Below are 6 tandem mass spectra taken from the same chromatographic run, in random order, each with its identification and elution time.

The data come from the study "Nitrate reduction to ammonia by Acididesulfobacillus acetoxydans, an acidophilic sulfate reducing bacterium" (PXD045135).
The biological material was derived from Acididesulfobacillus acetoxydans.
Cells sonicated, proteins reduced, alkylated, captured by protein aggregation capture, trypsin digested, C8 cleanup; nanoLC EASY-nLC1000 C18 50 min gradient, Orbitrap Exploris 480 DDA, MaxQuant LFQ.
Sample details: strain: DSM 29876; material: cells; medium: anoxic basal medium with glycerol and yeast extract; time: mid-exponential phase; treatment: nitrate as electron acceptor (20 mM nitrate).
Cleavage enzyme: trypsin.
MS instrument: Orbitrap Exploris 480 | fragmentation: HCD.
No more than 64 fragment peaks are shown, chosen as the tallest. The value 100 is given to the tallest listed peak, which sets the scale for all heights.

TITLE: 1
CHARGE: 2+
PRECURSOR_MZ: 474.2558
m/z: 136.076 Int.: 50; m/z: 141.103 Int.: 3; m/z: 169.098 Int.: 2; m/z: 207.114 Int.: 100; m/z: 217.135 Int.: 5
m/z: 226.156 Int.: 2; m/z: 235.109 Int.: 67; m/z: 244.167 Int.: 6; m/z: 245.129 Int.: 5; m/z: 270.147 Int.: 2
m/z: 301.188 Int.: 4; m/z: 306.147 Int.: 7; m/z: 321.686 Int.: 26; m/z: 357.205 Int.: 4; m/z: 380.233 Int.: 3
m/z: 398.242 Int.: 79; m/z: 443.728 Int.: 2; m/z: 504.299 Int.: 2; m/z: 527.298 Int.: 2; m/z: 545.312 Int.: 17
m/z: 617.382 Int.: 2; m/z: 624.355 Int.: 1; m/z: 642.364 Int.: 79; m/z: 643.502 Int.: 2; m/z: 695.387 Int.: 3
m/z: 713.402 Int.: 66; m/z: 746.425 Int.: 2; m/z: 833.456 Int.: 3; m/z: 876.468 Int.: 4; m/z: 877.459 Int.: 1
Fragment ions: 244.167 [y2 +PK], 301.188 [y3 +G], 398.242 [y4 +P], 545.312 [y5 +F], 642.364 [y6 +P], 321.686 [y6^2], 713.402 [y7 +A], 357.205 [y7^2], 876.468 [y8 +Y], 235.109 [b2 +AY], 306.147 [b3 +A], 226.156 [y2-H2O], 380.233 [y4-H2O], 207.114 [a2], 141.103 [int AP-CO], 169.098 [int AP], 217.135 [int PF-CO], 245.129 [int PF], 136.076 [immonium Y]
Candidate sequences:
#1 AYAPFPGPK, 0.99
Recorded at 17.7 min

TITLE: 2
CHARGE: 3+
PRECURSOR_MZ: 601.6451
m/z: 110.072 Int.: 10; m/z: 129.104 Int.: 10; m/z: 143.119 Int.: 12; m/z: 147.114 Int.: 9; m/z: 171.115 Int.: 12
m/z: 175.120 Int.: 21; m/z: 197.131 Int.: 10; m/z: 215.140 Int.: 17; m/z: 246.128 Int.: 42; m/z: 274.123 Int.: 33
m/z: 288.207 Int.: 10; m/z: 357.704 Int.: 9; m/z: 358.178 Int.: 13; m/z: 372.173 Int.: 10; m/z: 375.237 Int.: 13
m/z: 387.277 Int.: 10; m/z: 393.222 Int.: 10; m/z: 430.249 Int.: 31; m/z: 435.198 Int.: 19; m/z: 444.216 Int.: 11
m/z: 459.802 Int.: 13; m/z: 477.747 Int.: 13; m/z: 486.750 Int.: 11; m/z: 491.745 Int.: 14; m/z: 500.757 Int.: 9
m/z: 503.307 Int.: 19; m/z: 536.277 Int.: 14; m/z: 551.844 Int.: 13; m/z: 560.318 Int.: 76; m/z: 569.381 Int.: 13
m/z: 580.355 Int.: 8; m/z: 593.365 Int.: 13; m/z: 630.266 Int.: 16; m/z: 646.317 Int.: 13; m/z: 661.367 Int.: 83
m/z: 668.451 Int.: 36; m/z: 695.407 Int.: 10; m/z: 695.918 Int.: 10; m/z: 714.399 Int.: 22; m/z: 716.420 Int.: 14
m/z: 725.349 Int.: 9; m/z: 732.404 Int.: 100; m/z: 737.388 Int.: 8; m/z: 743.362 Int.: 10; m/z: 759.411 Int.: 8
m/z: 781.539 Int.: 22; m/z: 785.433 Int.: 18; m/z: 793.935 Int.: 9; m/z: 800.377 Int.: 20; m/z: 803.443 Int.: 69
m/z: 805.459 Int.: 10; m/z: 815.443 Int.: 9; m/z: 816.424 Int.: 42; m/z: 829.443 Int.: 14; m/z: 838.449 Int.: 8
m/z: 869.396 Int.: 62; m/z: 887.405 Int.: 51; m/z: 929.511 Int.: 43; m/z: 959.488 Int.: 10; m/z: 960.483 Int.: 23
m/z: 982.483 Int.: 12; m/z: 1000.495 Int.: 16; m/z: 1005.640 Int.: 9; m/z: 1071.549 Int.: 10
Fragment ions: 175.120 [y1 +R], 288.207 [y2 +I], 375.237 [y3 +S], 560.318 [y5 +GQ], 661.367 [y6 +T], 732.404 [y7 +A], 803.443 [y8 +A], 372.173 [b3 +AYH], 630.266 [b6 +GNS], 800.377 [b8 +LG], 887.405 [b9 +S], 1000.495 [b10 +L], 714.399 [y7-H2O], 357.704 [y7-H2O^2], 785.433 [y8-H2O], 393.222 [y8-H2O^2], 869.396 [b9-H2O], 435.198 [b9-H2O^2], 982.483 [b10-H2O], 491.745 [b10-H2O^2], 143.119 [int LG-CO], 171.115 [int LG], 110.072 [immonium H]
Candidate sequences:
#1 AYHGNSLGSLAATGQSIR, 0.99
Recorded at 19.2 min

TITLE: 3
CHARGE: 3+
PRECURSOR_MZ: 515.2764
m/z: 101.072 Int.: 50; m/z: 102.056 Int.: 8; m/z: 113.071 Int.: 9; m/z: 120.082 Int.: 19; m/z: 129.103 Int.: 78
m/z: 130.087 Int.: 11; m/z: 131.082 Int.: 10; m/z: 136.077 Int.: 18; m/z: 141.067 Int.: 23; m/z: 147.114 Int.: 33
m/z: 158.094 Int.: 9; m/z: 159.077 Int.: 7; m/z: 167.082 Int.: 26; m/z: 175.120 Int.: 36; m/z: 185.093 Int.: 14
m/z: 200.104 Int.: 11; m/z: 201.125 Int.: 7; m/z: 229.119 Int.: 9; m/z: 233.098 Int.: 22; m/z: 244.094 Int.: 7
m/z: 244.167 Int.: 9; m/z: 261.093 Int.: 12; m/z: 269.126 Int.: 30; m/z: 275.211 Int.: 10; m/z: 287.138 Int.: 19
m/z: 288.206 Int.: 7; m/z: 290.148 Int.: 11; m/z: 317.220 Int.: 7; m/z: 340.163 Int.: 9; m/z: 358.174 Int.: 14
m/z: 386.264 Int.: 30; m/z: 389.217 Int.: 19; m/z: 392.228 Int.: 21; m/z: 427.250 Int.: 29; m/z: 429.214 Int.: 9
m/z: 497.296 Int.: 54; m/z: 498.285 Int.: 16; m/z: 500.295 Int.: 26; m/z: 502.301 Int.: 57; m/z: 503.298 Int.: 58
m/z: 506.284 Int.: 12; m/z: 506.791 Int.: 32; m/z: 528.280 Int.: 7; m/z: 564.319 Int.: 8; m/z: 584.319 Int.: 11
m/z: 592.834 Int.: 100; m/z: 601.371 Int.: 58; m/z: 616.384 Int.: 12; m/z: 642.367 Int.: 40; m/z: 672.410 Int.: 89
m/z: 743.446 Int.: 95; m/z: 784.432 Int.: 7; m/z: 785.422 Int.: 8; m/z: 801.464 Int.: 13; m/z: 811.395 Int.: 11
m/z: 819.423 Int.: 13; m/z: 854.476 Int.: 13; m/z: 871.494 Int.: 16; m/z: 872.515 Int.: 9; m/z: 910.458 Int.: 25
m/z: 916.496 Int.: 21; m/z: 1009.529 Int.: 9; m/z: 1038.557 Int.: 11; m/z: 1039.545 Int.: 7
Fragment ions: 147.114 [y1 +K], 275.211 [y2 +K], 500.295 [y8^2], 564.319 [y9^2 +Q], 592.834 [y10^2 +G], 642.367 [y11^2 +V], 261.093 [b2 +EM], 129.103 [y1-H2O], 130.087 [y1-NH3], 584.319 [y10-NH3^2], 102.056 [a1], 233.098 [a2], 101.072 [immonium Q]
Candidate sequences:
#1 EMVGQGRPWEVKK, 0.99
Likely co-fragmented peptide: GTQAAVLVDR (2+), giving 159.077 [b2], 175.120 [y1], 287.138 [b3], 290.148 [y2], 358.174 [b4], 389.217 [y3], 429.214 [b5], 502.301 [y4], 528.280 [b6], 601.371 [y5], 672.410 [y6], 743.446 [y7]
Recorded at 12.7 min

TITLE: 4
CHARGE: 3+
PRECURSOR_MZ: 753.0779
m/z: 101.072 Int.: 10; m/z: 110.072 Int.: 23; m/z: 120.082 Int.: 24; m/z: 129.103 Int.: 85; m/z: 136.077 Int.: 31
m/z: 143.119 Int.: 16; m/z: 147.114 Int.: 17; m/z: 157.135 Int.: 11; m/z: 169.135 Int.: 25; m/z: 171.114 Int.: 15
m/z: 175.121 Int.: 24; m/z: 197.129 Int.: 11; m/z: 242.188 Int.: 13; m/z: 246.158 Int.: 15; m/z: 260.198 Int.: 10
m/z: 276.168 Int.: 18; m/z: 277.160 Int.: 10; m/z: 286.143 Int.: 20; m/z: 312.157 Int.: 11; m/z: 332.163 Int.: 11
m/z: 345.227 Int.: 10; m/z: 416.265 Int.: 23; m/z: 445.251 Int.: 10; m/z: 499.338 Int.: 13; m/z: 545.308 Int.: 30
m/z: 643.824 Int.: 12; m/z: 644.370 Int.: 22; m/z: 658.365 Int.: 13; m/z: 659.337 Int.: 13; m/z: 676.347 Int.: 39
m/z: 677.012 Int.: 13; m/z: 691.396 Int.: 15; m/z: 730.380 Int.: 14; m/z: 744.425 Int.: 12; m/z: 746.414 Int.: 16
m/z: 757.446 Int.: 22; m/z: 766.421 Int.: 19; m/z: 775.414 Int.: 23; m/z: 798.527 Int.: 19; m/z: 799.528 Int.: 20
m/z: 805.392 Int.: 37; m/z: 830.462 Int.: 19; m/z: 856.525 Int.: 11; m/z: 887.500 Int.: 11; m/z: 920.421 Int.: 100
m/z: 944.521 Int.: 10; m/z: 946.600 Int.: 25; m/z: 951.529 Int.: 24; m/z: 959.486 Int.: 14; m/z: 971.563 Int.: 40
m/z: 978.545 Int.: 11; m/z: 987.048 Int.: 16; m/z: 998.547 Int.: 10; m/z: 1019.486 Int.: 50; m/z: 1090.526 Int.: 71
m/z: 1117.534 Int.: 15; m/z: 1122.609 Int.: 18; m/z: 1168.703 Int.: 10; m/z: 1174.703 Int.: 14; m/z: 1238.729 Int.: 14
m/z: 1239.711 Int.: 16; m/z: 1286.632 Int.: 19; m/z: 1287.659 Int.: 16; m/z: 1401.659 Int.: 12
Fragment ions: 175.121 [y1 +R], 246.158 [y2 +A], 345.227 [y3 +V], 416.265 [y4 +A], 545.308 [y5 +E], 676.347 [y6 +M], 805.392 [y7 +E], 920.421 [y8 +D], 1019.486 [y9 +V], 1090.526 [y10 +A], 1286.632 [y12 +PV], 643.824 [y12^2], 1401.659 [y13 +D], 242.188 [b2 +IK], 644.370 [b6], 856.525 [b8 +IV], 971.563 [b9 +D], 1238.729 [b12 +PVA], 197.129 [b4-NH3^2], 143.119 [int VA-CO], 171.114 [int VA], 286.143 [int AVD], 312.157 [int VDP], 332.163 [int PAY], 136.077 [immonium Y]
Candidate sequences:
#1 IKAPAYIVDPVAVDEMEAVAR, 0.90
Recorded at 33.6 min

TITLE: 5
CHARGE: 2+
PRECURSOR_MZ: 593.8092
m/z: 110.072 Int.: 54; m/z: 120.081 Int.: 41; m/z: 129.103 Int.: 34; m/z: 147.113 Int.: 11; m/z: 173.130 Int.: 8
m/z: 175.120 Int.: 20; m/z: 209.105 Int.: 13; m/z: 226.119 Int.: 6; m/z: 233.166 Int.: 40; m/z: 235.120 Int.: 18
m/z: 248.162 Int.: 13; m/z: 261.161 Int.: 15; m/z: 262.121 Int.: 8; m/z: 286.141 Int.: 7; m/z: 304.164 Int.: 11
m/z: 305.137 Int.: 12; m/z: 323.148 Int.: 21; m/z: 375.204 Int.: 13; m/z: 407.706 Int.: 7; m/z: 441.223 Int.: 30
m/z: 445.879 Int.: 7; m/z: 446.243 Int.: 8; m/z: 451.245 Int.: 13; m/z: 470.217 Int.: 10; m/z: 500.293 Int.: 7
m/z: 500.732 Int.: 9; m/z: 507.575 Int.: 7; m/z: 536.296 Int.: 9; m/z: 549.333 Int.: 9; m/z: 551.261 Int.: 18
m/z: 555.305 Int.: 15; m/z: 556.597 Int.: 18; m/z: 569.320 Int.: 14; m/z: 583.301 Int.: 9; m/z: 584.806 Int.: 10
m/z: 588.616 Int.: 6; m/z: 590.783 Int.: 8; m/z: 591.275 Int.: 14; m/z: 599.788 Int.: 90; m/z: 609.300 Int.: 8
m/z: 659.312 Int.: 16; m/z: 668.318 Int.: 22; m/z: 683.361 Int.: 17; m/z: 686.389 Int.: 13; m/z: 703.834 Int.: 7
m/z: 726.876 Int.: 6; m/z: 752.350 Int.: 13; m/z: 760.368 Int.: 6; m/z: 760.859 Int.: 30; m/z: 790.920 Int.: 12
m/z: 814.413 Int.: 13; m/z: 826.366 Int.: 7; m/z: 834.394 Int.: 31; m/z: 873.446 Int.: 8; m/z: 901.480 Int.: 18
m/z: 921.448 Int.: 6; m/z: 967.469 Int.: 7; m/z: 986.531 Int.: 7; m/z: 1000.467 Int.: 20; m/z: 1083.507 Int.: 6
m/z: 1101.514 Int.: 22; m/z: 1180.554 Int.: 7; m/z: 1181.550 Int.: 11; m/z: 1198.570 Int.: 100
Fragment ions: 147.113 [y1 +K], 248.162 [y2 +T], 549.333 [y5 +TSI], 686.389 [y6 +H], 901.480 [y8 +SQ], 451.245 [y8^2], 536.296 [y10^2 +GL], 286.141 [b3 +DGL], 826.366 [b8], 129.103 [y1-H2O], 921.448 [b9-H2O], 584.806 [precursor-H2O^2], 110.072 [immonium H]
Candidate sequences:
#1 DGLSQHTSITK, 0.99
Likely co-fragmented peptide: LFNAHPTGEMNKHER (3+), giving 175.120 [y1], 261.161 [b2], 304.164 [y2], 375.204 [b3], 441.223 [y3], 446.243 [b4], 569.320 [y4], 583.301 [b5], 683.361 [y5], 967.469 [b9], 1000.467 [y8], 1101.514 [y9], 1198.570 [y10]
Recorded at 8.2 min

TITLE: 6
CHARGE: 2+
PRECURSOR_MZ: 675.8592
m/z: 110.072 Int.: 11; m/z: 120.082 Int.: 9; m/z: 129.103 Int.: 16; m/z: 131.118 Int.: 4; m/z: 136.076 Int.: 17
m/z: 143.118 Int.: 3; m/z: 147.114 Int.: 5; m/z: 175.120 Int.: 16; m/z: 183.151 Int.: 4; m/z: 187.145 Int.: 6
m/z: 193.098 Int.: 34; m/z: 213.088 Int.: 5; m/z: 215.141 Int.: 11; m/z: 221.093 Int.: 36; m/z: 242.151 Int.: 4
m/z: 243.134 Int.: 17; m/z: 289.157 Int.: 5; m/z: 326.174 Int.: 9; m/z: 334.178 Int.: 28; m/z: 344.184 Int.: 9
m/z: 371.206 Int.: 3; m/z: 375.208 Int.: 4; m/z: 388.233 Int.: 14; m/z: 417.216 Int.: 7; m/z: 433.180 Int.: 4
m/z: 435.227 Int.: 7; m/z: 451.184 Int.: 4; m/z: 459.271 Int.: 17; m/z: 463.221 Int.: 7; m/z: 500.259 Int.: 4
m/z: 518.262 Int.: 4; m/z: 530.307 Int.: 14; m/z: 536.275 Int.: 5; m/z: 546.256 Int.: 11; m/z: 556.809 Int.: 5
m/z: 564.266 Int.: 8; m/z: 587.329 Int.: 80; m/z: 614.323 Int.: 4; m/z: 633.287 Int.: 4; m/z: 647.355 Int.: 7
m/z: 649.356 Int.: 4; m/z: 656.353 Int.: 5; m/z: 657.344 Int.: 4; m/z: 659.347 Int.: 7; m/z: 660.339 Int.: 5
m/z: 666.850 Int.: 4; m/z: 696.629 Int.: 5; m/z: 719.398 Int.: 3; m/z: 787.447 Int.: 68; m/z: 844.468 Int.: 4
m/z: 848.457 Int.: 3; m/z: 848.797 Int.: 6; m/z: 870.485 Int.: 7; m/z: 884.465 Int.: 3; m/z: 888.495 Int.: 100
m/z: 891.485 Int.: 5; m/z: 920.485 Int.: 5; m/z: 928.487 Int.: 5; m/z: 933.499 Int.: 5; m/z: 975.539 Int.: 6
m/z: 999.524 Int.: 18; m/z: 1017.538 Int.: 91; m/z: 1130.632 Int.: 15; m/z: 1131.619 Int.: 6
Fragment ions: 175.120 [y1 +R], 388.233 [y4 +GGV], 459.271 [y5 +A], 530.307 [y6 +A], 587.329 [y7 +G], 787.447 [y9 +LS], 888.495 [y10 +T], 1017.538 [y11 +E], 1130.632 [y12 +I], 221.093 [b2 +GY], 334.178 [b3 +I], 463.221 [b4 +E], 564.266 [b5 +T], 371.206 [y4-NH3], 656.353 [y8-H2O], 870.485 [y10-H2O], 999.524 [y11-H2O], 556.809 [y12-H2O^2], 546.256 [b5-H2O], 659.347 [b6-H2O], 193.098 [a2], 435.227 [a4], 536.275 [a5], 666.850 [precursor-H2O^2], 187.145 [int TL-CO], 215.141 [int TL], 243.134 [int IE], 326.174 [int IET-H2O], 344.184 [int IET], 136.076 [immonium Y]
Candidate sequences:
#1 GYIETLSGAAGGVR, 0.99
Recorded at 24.8 min